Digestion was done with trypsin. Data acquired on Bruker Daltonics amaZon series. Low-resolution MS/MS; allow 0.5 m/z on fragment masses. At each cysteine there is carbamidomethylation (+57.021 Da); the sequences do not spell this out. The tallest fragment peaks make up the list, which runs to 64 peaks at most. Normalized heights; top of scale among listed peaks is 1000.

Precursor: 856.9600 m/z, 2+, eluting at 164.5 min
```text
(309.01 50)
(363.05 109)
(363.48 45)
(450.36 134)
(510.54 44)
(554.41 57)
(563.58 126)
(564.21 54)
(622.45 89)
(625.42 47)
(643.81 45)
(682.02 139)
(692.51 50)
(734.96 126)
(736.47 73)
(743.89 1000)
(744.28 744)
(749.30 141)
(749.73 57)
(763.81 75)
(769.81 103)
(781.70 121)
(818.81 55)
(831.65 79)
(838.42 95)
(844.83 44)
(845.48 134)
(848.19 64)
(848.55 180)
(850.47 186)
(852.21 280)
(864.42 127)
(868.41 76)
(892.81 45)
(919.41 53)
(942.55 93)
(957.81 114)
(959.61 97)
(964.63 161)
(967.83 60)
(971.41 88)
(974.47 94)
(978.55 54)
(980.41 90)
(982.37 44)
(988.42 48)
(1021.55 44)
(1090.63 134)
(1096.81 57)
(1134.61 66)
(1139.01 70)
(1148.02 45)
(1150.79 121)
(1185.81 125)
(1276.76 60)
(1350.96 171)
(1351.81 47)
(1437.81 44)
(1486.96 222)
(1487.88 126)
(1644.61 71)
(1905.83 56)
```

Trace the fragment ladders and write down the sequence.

Precursor neutral mass is 1711.905 Da (m/z 856.9600, charge state 2+).

y series, C-terminal residue first, counted from water plus a proton (19.018):
y 363.05: +344.03 = a gap of unknown composition
y 450.36: +87.31 = S
y 563.58: +113.22 = L/I
y 692.51: +128.93 = E
y 749.30: +56.79 = G
y 864.42: +115.12 = D
y 1090.63: +226.21 = tentatively E + P, or L/I + L/I, order unknown
y 1276.76: +186.13 = W
y 1486.96: +210.20 = tentatively L/I + P, order unknown
Interval from the last y ion to the full peptide (MH+): 225.95 = tentatively E + P, or L/I + L/I, order unknown

From the N-terminus, the b series, with one proton (1.007) as its origin:
b 736.47: +735.46 = a gap of unknown composition
b 964.63: +228.16 = tentatively D + L/I, or E + V, or M + P, or N + N, order unknown
b 1021.55: +56.92 = G
b 1150.79: +129.24 = E
b 1350.96: +200.17 = tentatively A + E, or L/I + S, or T + V, order unknown
b 1437.81: +86.85 = S
Difference between MH+ less water and the last b ion: 257.09 = tentatively A + W, or C(+57.02) + P, or E + K/Q, or R + T, order unknown

The complement of y 1090.63 lies 113.18 from b 736.47: L/I
The complement of y 864.42 lies 113.03 from b 736.47: L/I

Reading, N- to C-terminus: [gap 225.95][gap 210.20]WLLDGELSS[gap 257.09] (unresolved stretches are given as masses). L = Leu or Ile.

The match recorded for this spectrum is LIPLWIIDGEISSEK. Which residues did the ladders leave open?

Gap 225.95 -> LI (226.168)
Gap 210.20 -> PL (210.137)
Gap 257.09 -> EK (257.138)
The whole peptide comes to 1711.940 Da, against 1711.905 measured.

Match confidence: confident, 99%
Marked peaks: 363.05 y(3); 450.36 y(4); 563.58 y(5); 692.51 y(6); 749.30 y(7); 864.42 y(8); 1090.63 y(10); 1276.76 y(11); 1486.96 y(13); 743.89 y(13) 2+; 736.47 b(6); 964.63 b(8); 1021.55 b(9); 1150.79 b(10); 1350.96 b(12); 1437.81 b(13); 959.61 y(9)-H2O; 734.96 y(13)-H2O 2+; 831.65 b(7)-H2O; 848.19 p-H2O 2+; 1351.81 b(12) isotope; 1487.88 y(13) isotope